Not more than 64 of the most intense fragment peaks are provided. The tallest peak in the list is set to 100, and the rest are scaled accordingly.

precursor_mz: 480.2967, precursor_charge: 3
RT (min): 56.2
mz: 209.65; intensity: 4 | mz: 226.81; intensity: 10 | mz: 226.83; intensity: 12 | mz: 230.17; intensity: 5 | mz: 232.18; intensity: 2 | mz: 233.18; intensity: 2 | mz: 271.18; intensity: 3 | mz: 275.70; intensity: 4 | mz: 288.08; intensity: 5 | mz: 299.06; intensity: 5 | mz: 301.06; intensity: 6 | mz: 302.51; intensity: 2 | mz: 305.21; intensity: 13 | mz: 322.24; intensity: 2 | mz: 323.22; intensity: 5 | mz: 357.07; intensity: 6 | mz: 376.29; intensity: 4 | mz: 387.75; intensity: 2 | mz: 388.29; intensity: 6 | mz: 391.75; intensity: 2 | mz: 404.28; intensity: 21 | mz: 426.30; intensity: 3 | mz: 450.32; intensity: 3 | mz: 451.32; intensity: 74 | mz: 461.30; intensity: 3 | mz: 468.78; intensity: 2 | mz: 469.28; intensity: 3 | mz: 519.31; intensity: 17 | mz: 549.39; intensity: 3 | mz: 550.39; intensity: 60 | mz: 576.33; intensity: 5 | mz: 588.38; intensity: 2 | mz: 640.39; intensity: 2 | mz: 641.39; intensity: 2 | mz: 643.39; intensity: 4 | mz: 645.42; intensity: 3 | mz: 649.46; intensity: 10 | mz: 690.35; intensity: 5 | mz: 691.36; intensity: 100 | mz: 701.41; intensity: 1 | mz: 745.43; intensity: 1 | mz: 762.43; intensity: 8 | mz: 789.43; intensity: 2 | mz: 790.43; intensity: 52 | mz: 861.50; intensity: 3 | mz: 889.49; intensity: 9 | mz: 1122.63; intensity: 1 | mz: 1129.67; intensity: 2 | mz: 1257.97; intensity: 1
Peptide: (tmtpro)-VN(deam)GDVVVK(tmtpro) (99%)
Theoretical neutral mass: 1437.8688 Da | Bond coverage: 7 of 7 | Protein: MaoC family protein (maoC, Q6MPS9) | Protein positions: 117-124 | Protein's organism: Bdellovibrio bacteriovorus
Labelled peaks:
- y2^2+, 275.70
- int. N(deam)GD, 288.08
- cleaved tag, 305.21
- a1, 376.29
- b1, 404.28
- y1, 451.32
- b2, 519.31
- y2, 550.39
- b3, 576.33
- y3, 649.46
- b4, 691.36
- a5, 762.43
- b5, 790.43
- a6, 861.50
- b6, 889.49

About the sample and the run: Digestion enzyme: trypsin. The mass spectrometer was Orbitrap Fusion Lumos.